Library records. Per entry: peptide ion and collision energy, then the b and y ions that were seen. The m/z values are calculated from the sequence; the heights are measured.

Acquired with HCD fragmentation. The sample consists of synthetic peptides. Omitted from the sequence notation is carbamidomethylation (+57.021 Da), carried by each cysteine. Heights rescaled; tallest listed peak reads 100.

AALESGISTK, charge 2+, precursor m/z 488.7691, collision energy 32
143.081 40 b2
147.113 15 y1
248.160 10 y2
256.166 15 b3
335.193 32 y3
361.190 1 y7²⁺
385.208 3 b4
417.732 11 y8²⁺
448.277 6 y4
453.251 1 y9²⁺
505.298 19 y5
529.262 1 b6
592.330 99 y6
642.346 1 b7
721.373 100 y7
834.457 67 y8
905.494 11 y9

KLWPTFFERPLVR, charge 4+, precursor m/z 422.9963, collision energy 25
175.119 8 y1
214.636 1 b3²⁺
242.186 2 b2
263.163 1 b4²⁺
306.184 6 y7³⁺
313.687 3 b5²⁺
320.716 3 y5²⁺
355.206 10 y8³⁺
385.238 19 y6²⁺
421.240 5 y10³⁺
428.266 12 b3
458.772 100 y7²⁺
483.266 1 y11³⁺
484.324 2 y4
525.318 7 b4
532.306 91 y8²⁺
582.830 14 y9²⁺
626.366 13 b5
631.356 3 y10²⁺
773.434 2 b6

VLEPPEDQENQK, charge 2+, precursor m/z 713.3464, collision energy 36
147.113 13 y1
213.160 58 b2
275.171 6 y2
342.202 5 b3
389.214 12 y3
494.223 44 y8²⁺
518.257 7 y4
542.749 100 y9²⁺
646.315 16 y5
761.342 18 y6
890.385 19 y7
987.438 59 y8
1084.491 65 y9

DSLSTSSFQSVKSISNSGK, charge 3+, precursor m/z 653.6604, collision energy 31
147.113 33 y1
203.066 21 b2
204.134 7 y2
291.166 6 y3
303.166 3 y6²⁺
316.150 6 b3
403.182 7 b4
492.241 19 y5
504.230 8 b5
567.809 5 y11²⁺
605.325 12 y6
641.344 17 y12²⁺
678.294 15 b7
684.859 19 y13²⁺
692.357 24 y7
728.376 45 y14²⁺
734.370 6 b14²⁺
777.886 5 b15²⁺
778.899 61 y15²⁺
820.452 18 y8
822.415 100 y16²⁺
878.957 15 y17²⁺
919.521 7 y9
1006.553 27 y10
1134.611 8 y11

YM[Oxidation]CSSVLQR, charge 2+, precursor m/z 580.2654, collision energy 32
175.119 8 y1
303.178 6 y2
311.106 15 b2
416.262 11 y3
425.216 1 y7²⁺
471.137 3 b3
498.734 8 y8²⁺
515.330 6 y4
602.362 18 y5
689.394 31 y6
849.425 100 y7
996.460 4 y8

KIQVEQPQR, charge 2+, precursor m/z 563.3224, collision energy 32
175.119 9 y1
242.186 12 b2
303.178 1 y2
329.169 1 y5²⁺
370.245 9 b3
378.704 1 y6²⁺
400.230 24 y3
442.733 3 y7²⁺
469.313 5 b4
499.275 1 y8²⁺
528.289 21 y4
598.356 4 b5
657.331 37 y5
726.414 5 b6
756.400 47 y6
823.467 1 b7
884.458 100 y7
951.526 2 b8
997.543 43 y8

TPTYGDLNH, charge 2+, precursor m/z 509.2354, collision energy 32
156.077 93 y1
199.108 52 b2
270.120 43 y2
300.155 11 b3
359.661 7 y6²⁺
383.204 23 y3
410.185 2 y7²⁺
458.712 62 y8²⁺
498.231 11 y4
555.252 91 y5
635.267 6 b6
718.315 100 y6
819.363 74 y7
862.394 2 b8
916.416 7 y8

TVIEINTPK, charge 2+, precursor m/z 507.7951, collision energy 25
201.123 38 b2
244.166 3 y2
314.207 4 b3
345.213 1 y3
407.737 22 y7²⁺
443.250 2 b4
457.271 1 y8²⁺
459.256 4 y4
556.334 1 b5
572.340 14 y5
701.383 30 y6
814.467 100 y7
913.535 1 y8

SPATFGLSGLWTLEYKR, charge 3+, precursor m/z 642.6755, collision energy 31
175.119 35 y1
185.092 59 b2
256.129 31 b3
303.214 9 y2
354.706 7 y5²⁺
357.177 24 b4
405.229 15 y6²⁺
466.277 28 y3
498.269 24 y7²⁺
504.245 4 b5
554.811 5 y8²⁺
561.267 7 b6
583.322 13 y9²⁺
595.320 51 y4
626.838 33 y10²⁺
674.351 8 b7
683.380 17 y11²⁺
708.404 58 y5
711.891 60 y12²⁺
761.383 8 b8
785.425 50 y13²⁺
809.452 100 y6
818.404 10 b9
835.949 31 y14²⁺
871.467 38 y15²⁺
919.994 2 y16²⁺
931.488 10 b10
995.531 80 y7
1108.615 8 y8
1165.636 29 y9
1252.668 41 y10
1365.753 4 y11
1422.774 10 y12

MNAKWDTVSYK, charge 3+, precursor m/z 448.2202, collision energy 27
147.113 34 y1
246.091 15 b2
310.176 16 y2
317.128 2 b3
397.208 46 y3
496.277 22 y4
513.766 35 y8²⁺
549.285 41 y9²⁺
597.324 28 y5
606.306 100 y10²⁺
712.351 27 y6
847.377 7 b7
898.430 83 y7
1026.526 13 y8

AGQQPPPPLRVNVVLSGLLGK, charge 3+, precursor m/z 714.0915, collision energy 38
129.066 54 b2
147.113 23 y1
204.134 91 y2
257.124 100 b3
317.218 58 y3
385.183 18 b4
430.302 9 y4
482.236 4 b5
487.324 15 y5
574.356 21 y6
687.440 13 y7
732.967 19 y14²⁺
781.493 49 y15²⁺
786.508 6 y8
830.019 45 y16²⁺
878.546 28 y17²⁺
942.575 5 y18²⁺
999.620 2 y10
1098.688 2 y11
1464.926 9 y14
1561.979 19 y15
1659.032 5 y16

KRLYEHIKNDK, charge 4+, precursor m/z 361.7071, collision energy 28
147.113 50 y1
262.140 23 y2
309.184 37 y5²⁺
376.183 79 y3
377.714 41 y6²⁺
414.230 54 b6²⁺
433.239 60 b10³⁺
439.242 63 y10³⁺
470.772 24 b7²⁺
504.278 100 y4
617.362 32 y5